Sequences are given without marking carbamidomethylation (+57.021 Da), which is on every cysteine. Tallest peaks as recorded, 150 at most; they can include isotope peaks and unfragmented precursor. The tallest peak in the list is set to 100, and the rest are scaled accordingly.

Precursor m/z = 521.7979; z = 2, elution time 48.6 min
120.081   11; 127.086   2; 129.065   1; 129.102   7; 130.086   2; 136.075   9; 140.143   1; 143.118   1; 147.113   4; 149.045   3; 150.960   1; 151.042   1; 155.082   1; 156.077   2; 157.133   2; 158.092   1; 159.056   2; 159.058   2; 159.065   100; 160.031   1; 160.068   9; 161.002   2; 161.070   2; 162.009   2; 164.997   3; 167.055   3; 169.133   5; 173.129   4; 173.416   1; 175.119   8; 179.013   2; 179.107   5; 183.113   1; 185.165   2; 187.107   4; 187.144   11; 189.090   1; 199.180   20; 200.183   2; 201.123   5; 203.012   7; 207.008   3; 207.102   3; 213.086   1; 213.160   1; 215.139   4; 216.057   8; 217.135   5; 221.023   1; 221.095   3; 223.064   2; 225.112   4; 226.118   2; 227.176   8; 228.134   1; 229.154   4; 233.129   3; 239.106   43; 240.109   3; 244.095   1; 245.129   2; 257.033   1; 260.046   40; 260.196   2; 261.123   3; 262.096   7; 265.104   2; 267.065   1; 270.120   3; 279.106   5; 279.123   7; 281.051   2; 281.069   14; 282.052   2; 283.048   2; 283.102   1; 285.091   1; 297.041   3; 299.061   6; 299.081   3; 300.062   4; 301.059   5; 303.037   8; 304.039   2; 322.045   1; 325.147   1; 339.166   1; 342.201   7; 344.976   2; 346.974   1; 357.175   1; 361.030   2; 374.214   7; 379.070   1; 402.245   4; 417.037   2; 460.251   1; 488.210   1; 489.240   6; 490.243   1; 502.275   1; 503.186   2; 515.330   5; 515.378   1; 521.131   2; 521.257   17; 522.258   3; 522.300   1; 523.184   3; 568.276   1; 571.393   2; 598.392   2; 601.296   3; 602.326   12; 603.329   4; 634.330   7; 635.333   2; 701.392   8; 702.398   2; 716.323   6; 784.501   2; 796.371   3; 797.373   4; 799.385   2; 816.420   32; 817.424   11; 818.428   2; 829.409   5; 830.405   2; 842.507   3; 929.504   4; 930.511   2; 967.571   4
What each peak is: 175.119 y1 +R, 374.214 y3 +QA, 489.240 y4 +D, 602.326 y5 +I, 701.392 y6 +V, 816.420 y7 +D, 929.504 y8 +L, 227.176 b2 +LL, 342.201 b3 +D, 158.092 y1-NH3, 799.385 y7-NH3, 199.180 a2, 200.183 a2 isotope, 490.243 y4 isotope, 603.329 y5 isotope, 702.398 y6 isotope, 817.424 y7 isotope, 818.428 y7 2nd isotope, 930.511 y8 isotope
Ranking: {"LLDVIDQAR": "firm"}
Chemical formula: C45H79N13O15; Calculated monoisotopic mass: 1041.5819 Da; Precursor error: -0.6 ppm; Explained intensity: 20%; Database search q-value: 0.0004; From protein: Focal adhesion kinase 1 (PTK2, Q05397); Location: 1034-1042; Taxon: Homo sapiens; Cleavage: one end was not made by the enzyme

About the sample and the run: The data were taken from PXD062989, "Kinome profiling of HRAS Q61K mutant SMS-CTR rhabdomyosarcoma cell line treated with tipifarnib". The specimen is from Homo sapiens. Conditions of this sample: strain: SMS-CTR; material: rhabdomyosarcoma cell line; genotype: HRAS Q61K mutant; extract: multiplexed kinase inhibitor bead enrichment. The protease used was trypsin. Instrument and fragmentation method: Q Exactive HF, HCD.